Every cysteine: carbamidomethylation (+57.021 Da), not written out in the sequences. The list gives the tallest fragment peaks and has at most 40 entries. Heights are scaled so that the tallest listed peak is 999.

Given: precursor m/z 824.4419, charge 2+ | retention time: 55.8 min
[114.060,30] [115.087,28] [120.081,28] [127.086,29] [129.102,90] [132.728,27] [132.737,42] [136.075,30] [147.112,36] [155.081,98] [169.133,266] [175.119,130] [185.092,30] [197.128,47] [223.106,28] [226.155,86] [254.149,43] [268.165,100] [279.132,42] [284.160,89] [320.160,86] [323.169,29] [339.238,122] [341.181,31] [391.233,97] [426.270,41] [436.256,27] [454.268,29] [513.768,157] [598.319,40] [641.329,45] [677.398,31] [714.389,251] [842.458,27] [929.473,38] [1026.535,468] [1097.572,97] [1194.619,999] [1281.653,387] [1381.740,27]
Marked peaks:
y11: 1194.619
y9: 1026.535
y12: 1281.653
internal PV-CO: 169.133
y6: 714.389
y9++: 513.768
y1: 175.119
b3: 268.165
internal GP: 155.081
y10: 1097.572
internal PVS: 284.160
internal PV: 197.128
y12++: 641.329
internal GPV: 254.149
a5: 426.270
y8: 929.473
internal GPVS: 341.181
internal SP: 185.092
b5: 454.268
internal GP-CO: 127.086
y7: 842.458
b5-H2O: 436.256
Best hit: LGPVSPAPSQPNSQIR, 99%
Modifications: none; Chemical formula: C71H118N22O23; Bonds covered: 9 of 15; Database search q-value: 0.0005; Protein match: Death-inducer obliterator 1 (Dido1, Q8C9B9); Position in protein: 653-668; Precursor neutral mass: 1646.869 Da; Stretches of unproven order: L1-P3, P11-I15

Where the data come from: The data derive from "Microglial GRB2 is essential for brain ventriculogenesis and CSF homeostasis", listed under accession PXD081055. Sample origin: Mus musculus. Sample conditions: material: whole brain; genotype: microglia-specific Grb2 knockout (Cx3cr1-Cre Grb2 fl/fl); health: hydrocephalus. Digestion of the proteins employed trypsin. How were the spectra acquired? On Q Exactive Plus, using HCD.